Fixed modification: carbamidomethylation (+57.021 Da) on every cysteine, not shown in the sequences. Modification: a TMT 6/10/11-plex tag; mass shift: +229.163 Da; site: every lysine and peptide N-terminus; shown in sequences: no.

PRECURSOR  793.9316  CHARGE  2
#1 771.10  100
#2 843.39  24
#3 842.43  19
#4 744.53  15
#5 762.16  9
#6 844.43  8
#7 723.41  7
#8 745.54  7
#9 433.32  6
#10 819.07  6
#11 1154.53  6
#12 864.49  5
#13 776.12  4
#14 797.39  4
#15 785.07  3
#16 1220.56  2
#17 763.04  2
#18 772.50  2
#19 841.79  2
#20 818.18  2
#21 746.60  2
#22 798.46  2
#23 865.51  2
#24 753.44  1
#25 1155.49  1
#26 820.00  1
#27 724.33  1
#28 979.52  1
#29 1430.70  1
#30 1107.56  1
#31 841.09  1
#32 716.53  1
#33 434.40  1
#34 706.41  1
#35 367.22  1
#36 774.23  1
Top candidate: HLQDASGTDGK, fairly confident
Modifications: only the fixed ones
Chemical formula: C61[13C]8H113N17[15N]2O23
Error: +1.3 ppm
Matched intensity: 12%
Bonds covered: 3 of 10
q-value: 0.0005
Observed mass: 1585.849 Da
Stretches of unproven order: L2-D4, A5-D9, G10-K11
Fragment annotation:
  367.22 b1
  433.32 y2
  434.40 y2 13C
  723.41 b4
  724.33 b4 13C
  785.07 precursor-H2O++
  1154.53 b9
  1155.49 b9 13C
  1220.56 y10

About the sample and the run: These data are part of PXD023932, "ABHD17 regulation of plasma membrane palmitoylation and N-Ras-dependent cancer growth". The sample was sourced from Homo sapiens. Experimental condition: strain: OCI-AML3; material: cells. Protease: trypsin. Fragmented by CID. Fragment tolerance: 0.5 m/z.